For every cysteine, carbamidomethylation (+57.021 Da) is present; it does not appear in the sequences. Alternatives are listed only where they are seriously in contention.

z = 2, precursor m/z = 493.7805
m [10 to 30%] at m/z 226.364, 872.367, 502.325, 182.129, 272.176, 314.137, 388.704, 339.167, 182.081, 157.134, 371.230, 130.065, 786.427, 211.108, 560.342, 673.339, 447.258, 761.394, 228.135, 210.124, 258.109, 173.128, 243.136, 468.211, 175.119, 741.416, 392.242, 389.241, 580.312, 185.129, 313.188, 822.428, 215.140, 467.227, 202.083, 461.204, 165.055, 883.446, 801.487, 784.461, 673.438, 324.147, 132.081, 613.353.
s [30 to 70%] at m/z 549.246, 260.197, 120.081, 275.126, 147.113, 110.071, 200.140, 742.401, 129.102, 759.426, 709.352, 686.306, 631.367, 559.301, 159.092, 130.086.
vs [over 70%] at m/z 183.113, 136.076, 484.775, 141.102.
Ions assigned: 147.113 [y1 +K]; 260.197 [y2 +L]; 389.241 [y3 +E]; 502.325 [y4 +L]; 631.367 [y5 +E]; 759.426 [y6 +Q]; 228.135 [b2 +QV]; 129.102 [y1-H2O]; 130.086 [y1-NH3]; 371.230 [y3-H2O]; 613.353 [y5-H2O]; 741.416 [y6-H2O]; 742.401 [y6-NH3]; 210.124 [b2-H2O]; 211.108 [b2-NH3]; 339.167 [b3-NH3]; 467.227 [b4-H2O]; 468.211 [b4-NH3]; 580.312 [b5-H2O]; 709.352 [b6-H2O]; 200.140 [a2]; 484.775 [precursor-H2O 2+]
Putative peptide: QVQELELK, 99%
Calculated monoisotopic mass: 985.5444 Da
Precursor error: +2.1 ppm
Matched intensity: 38%
Backbone bonds with an ion: 6 of 7
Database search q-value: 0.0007
Source protein: Carboxyl-terminal PDZ ligand of neuronal nitric oxide synthase protein (NOS1AP, O75052)
Location: 355-362

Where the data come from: The sample was sourced from Homo sapiens. Protease for the digest: trypsin. Acquisition details: instrument Orbitrap Exploris 480, fragmentation HCD.